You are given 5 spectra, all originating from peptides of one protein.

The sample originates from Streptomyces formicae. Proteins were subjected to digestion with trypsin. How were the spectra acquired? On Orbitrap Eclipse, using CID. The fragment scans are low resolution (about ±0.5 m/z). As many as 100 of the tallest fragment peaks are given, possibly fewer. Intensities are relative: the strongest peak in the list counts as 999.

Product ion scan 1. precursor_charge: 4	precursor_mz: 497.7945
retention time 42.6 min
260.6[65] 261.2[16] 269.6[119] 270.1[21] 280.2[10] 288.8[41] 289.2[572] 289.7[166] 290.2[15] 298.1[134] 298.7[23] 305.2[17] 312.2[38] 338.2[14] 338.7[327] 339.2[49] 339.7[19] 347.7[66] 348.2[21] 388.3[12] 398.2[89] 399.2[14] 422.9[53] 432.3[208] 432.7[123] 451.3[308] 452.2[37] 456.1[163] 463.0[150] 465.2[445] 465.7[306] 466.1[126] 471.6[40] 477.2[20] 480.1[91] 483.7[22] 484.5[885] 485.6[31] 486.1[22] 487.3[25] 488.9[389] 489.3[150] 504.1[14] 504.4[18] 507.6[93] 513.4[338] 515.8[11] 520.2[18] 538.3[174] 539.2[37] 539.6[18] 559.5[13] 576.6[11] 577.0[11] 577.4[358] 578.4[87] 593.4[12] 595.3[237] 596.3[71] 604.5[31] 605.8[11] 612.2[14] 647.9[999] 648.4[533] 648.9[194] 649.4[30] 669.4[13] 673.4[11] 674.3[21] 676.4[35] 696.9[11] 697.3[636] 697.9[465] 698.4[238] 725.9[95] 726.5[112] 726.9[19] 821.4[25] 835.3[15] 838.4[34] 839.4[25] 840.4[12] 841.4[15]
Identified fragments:
451.3 y1+ +K[+304.2071]
538.3 y2+ +S
269.6 y2++
595.3 y3+ +G
298.1 y3++
647.9 b10++
697.3 b11++ +V
725.9 b12++ +G
484.5 b12+++
513.4 b13+++ +S
676.4 y4-H2O+
487.3 b2-H2O+
452.2 y1+ M+1
539.2 y2+ M+1
596.3 y3+ M+1
Match: [+304.2071]-ISRPHGSSPAVGSK[+304.2071] [fairly confident, 95%]

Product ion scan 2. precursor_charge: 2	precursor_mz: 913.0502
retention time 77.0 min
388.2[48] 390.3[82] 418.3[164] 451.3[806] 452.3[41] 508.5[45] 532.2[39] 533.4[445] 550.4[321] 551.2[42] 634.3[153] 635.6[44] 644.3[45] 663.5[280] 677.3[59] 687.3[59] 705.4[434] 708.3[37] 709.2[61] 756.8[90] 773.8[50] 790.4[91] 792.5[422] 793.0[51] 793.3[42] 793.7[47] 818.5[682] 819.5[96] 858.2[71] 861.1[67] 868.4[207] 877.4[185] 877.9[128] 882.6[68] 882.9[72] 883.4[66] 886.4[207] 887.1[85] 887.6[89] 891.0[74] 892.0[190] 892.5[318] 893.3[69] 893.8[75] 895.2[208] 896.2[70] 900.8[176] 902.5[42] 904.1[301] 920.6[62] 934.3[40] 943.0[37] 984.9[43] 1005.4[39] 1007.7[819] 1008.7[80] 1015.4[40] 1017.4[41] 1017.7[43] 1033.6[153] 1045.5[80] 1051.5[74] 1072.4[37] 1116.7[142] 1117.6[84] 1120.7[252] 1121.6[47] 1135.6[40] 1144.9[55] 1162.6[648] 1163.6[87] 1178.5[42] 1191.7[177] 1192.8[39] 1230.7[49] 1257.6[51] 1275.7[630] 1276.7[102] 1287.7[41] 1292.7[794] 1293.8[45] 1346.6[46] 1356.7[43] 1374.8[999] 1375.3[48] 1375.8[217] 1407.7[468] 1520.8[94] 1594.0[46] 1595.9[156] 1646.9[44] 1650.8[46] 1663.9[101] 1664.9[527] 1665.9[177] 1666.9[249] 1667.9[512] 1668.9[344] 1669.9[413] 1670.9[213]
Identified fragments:
451.3 y1+ +K[+304.2071]
550.4 y2+ +V
663.5 y3+ +I
792.5 y4+ +E
920.6 y5+ +Q
1007.7 y6+ +S
1120.7 y7+ +I
1191.7 y8+ +A
1292.7 y9+ +T
1407.7 y10+ +D
418.3 b1+ +[+304.2071]-I
533.4 b2+ +D
634.3 b3+ +T
705.4 b4+ +A
818.5 b5+ +I
1033.6 b7+ +SQ
1162.6 b8+ +E
1275.7 b9+ +I
1374.8 b10+ +V
902.5 y5-H2O+
687.3 b4-H2O+
1257.6 b9-H2O+
1356.7 b10-H2O+
390.3 a1+
677.3 a4+
790.4 a5+
904.1 p-H2O++
452.3 y1+ M+1
819.5 b5+ M+1
1008.7 y6+ M+1
1121.6 y7+ M+1
1163.6 b8+ M+1
1192.8 y8+ M+1
1276.7 b9+ M+1
1293.8 y9+ M+1
Match: [+304.2071]-IDTAISQEIVK[+304.2071] [confident, 99%]

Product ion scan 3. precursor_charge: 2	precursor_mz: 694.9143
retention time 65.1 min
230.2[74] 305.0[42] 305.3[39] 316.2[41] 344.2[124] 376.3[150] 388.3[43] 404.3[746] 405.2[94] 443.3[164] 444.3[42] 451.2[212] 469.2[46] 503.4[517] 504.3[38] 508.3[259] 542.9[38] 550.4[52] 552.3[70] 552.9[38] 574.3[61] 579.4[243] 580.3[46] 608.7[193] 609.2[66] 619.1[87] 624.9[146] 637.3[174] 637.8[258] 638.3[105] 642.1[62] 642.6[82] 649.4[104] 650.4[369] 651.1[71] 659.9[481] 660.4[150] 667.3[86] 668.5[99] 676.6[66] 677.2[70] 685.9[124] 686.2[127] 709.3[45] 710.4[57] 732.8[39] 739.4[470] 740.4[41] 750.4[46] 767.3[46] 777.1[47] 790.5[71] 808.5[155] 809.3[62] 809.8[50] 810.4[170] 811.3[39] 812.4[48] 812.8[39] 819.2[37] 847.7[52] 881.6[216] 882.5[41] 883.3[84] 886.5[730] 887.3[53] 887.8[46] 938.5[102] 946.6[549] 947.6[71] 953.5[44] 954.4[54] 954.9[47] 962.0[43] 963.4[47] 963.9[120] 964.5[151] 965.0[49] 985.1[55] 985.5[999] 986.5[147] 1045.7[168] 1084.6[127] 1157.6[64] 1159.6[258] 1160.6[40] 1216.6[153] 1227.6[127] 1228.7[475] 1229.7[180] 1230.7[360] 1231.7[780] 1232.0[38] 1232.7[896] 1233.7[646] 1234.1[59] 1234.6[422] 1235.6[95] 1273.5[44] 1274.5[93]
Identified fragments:
451.2 y1+ +K[+304.2071]
508.3 y2+ +G
579.4 y3+ +A
739.4 y4+ +C[+57.0215]
886.5 y5+ +F
985.5 y6+ +V
404.3 b1+ +[+304.2071]-V
503.4 b2+ +V
650.4 b3+ +F
810.4 b4+ +C[+57.0215]
881.6 b5+ +A
938.5 b6+ +G
376.3 a1+
686.2 p-H2O++
405.2 b1+ M+1
504.3 b2+ M+1
580.3 y3+ M+1
740.4 y4+ M+1
811.3 b4+ M+1
882.5 b5+ M+1
887.3 y5+ M+1
986.5 y6+ M+1
Match: [+304.2071]-VVFC[+57.0215]AGK[+304.2071] [confident, 99%]

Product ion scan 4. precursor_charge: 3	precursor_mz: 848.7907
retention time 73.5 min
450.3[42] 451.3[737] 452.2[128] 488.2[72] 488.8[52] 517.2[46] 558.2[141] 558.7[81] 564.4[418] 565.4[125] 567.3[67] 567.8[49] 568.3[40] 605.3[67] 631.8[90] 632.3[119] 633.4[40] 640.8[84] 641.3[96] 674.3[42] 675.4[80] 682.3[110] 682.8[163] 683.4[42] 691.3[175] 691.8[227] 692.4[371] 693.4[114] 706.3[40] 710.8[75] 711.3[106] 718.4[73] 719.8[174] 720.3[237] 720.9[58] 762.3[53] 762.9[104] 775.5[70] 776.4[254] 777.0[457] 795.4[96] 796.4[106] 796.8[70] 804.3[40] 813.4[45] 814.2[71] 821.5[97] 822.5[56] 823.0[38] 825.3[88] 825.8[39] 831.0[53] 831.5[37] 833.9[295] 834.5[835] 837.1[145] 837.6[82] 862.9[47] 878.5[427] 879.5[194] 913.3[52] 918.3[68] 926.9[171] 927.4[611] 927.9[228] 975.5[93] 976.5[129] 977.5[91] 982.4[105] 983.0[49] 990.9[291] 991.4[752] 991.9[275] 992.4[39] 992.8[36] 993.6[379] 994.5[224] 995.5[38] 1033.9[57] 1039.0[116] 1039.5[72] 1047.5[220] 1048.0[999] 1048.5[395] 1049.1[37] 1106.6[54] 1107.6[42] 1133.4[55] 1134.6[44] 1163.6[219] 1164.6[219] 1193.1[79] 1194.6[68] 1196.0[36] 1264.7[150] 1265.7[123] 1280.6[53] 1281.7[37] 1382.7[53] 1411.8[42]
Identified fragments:
451.3 y1+ +K[+304.2071]
564.4 y2+ +I
692.4 y3+ +Q
821.5 y4+ +E
878.5 y5+ +G
993.6 y6+ +D
1106.6 y7+ +L
1163.6 y8+ +G
1264.7 y9+ +T
1411.8 y10+ +F
605.3 b2+ +[+304.2071]-YH
718.4 b3+ +L
775.5 b4+ +G
975.5 b6+ +AE
567.3 b8++ +GT
1280.6 b9+ +F
640.8 b9++
691.8 b10++ +T
719.8 b11++ +G
833.9 b13++ +LD
927.4 b15++ +GE
991.4 b16++ +Q
1048.0 b17++ +I
675.4 y3-NH3+
976.5 y6-NH3+
631.8 b9-H2O++
776.4 b12++ or y12-H2O++
452.2 y1+ M+1
565.4 y2+ M+1
693.4 y3+ M+1
822.5 y4+ M+1
879.5 y5+ M+1
977.5 y6-NH3+ M+1
994.5 y6+ M+1
1107.6 y7+ M+1
1265.7 y9+ M+1
1281.7 b9+ M+1
Match: [+304.2071]-YHLGAEGTFTGLDGEQIK[+304.2071] [confident, 99%]

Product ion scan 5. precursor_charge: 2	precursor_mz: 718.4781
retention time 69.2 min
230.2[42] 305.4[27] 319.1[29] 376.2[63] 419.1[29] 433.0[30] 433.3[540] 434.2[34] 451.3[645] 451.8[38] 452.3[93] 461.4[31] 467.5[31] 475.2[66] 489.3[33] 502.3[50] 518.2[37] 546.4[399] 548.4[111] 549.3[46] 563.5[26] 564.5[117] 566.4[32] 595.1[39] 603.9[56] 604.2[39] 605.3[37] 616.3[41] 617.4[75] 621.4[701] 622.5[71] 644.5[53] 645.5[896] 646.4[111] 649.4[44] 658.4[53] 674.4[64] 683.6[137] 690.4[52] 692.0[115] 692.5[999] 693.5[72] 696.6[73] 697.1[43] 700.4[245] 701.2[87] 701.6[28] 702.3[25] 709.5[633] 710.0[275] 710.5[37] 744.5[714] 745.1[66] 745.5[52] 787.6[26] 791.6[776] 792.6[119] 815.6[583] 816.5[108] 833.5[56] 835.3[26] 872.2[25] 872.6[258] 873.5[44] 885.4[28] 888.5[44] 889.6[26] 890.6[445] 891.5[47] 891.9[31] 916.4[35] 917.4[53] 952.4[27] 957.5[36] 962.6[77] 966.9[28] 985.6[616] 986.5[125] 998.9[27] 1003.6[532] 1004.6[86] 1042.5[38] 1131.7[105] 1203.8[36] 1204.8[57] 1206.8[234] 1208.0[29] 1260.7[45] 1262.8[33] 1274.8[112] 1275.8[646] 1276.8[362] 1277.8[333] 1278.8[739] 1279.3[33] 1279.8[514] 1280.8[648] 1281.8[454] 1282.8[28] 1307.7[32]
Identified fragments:
451.3 y1+ +K[+304.2071]
564.5 y2+ +I
621.4 y3+ +G
692.5 y4+ +A
791.6 y5+ +V
890.6 y6+ +V
1003.6 y7+ +L
502.3 y7++
433.3 b1+ +[+304.2071]-Q
546.4 b2+ +L
645.5 b3+ +V
744.5 b4+ +V
815.6 b5+ +A
872.6 b6+ +G
985.6 b7+ +I
674.4 y4-H2O+
617.4 a3+
787.6 a5+
709.5 p-H2O++
622.5 y3+ M+1
646.4 b3+ M+1
693.5 y4+ M+1
792.6 y5+ M+1
816.5 b5+ M+1
873.5 b6+ M+1
891.5 y6+ M+1
986.5 b7+ M+1
1004.6 y7+ M+1
Match: [+304.2071]-QLVVAGIK[+304.2071] [confident, 99%]

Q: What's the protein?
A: Multifunctional 2-oxoglutarate metabolism enzyme (KY5_5413c, A0A291QFE9).

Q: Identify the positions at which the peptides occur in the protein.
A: QLVVAGIK (251-258), YHLGAEGTFTGLDGEQIK (621-638), IDTAISQEIVK (868-878), VVFCAGK (1138-1144), ISRPHGSSPAVGSK (1231-1244).

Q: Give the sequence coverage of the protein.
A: Sequence coverage: 58/1261 residues, 5%.